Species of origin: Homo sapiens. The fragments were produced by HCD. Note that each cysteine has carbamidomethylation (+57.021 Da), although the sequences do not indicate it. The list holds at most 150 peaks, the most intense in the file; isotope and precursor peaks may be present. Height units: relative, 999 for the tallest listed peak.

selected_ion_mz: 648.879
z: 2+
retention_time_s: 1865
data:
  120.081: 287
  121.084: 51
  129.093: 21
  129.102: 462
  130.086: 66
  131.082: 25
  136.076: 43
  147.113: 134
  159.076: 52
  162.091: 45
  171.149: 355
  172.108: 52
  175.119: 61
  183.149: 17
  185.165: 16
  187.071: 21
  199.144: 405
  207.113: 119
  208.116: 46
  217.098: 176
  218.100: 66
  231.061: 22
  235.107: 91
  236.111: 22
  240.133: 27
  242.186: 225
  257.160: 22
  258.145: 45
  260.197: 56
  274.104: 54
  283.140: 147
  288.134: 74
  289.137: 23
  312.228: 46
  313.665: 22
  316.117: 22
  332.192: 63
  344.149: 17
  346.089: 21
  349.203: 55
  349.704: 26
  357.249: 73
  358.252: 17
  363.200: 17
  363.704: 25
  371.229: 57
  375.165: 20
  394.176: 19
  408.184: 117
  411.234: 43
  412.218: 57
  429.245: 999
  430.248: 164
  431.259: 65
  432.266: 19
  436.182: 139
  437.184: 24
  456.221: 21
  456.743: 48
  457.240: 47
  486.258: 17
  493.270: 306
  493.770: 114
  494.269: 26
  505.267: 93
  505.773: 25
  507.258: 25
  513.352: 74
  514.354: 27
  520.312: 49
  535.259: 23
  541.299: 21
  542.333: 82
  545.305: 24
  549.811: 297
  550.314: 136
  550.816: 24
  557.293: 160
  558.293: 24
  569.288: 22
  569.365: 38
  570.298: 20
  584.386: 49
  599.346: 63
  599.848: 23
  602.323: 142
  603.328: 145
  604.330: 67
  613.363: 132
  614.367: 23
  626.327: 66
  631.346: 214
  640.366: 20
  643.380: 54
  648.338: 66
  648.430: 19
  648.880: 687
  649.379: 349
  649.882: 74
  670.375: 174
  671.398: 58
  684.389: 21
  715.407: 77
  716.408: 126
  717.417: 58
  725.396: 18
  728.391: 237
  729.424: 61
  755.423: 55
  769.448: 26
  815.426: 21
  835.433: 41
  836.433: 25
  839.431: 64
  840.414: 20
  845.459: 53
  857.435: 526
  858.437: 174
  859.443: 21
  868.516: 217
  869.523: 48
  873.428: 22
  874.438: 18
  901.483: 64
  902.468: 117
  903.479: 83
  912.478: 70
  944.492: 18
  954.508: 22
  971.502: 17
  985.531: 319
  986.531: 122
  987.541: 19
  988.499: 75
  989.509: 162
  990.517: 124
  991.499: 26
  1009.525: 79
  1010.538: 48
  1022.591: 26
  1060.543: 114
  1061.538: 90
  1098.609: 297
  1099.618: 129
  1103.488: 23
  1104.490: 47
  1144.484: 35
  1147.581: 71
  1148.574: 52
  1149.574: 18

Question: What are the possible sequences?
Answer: VVLKEDALPGQK (0.99)

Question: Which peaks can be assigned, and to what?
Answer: 147.113 [y1+] | 332.192 [y3+] | 429.245 [y4+] | 542.333 [y5+] | 613.363 [y6+] | 728.391 [y7+] | 857.435 [y8+] | 985.531 [y9+] | 493.270 [y9++] | 1098.609 [y10+] | 549.811 [y10++] | 599.346 [y11++] | 199.144 [b2+] | 312.228 [b3+] | 569.365 [b5+] | 684.389 [b6+] | 755.423 [b7+] | 868.516 [b8+] | 1022.591 [b10+] | 129.102 [y1-H2O+] | 130.086 [y1-NH3+] | 257.160 [y2-H2O+] | 258.145 [y2-NH3+] | 411.234 [y4-H2O+] | 412.218 [y4-NH3+] | 839.431 [y8-H2O+] | 840.414 [y8-NH3+] | 541.299 [y10-NH3++] | 171.149 [a2+] | 640.366 [parent-NH3++] | 648.880 [parent++] | 159.076 [int. DA-CO] | 187.071 [int. DA] | 242.186 [int. LK] | 283.140 [int. PGQ] | 371.229 [int. LKE] | 486.258 [int. LKED] | 430.248 [y4+ 13C] | 493.770 [y9++ 13C] | 494.269 [y9++ 13C2] | 550.314 [y10++ 13C] | 550.816 [y10++ 13C2] | 599.848 [y11++ 13C] | 614.367 [y6+ 13C] | 649.379 [parent++ 13C] | 649.882 [parent++ 13C2] | 858.437 [y8+ 13C] | 859.443 [y8+ 13C2] | 869.523 [b8+ 13C] | 986.531 [y9+ 13C] | 987.541 [y9+ 13C2] | 1099.618 [y10+ 13C]

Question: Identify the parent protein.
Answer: Basigin (BSG, P35613), residues 176 to 187.

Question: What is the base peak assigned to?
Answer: The signal at m/z 429.245 corresponds to y4+, namely the last 4 residues (PGQK), charge 1+.

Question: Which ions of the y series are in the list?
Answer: y1, y3, y4, y5, y6, y7, y8, y9, y10 and y11.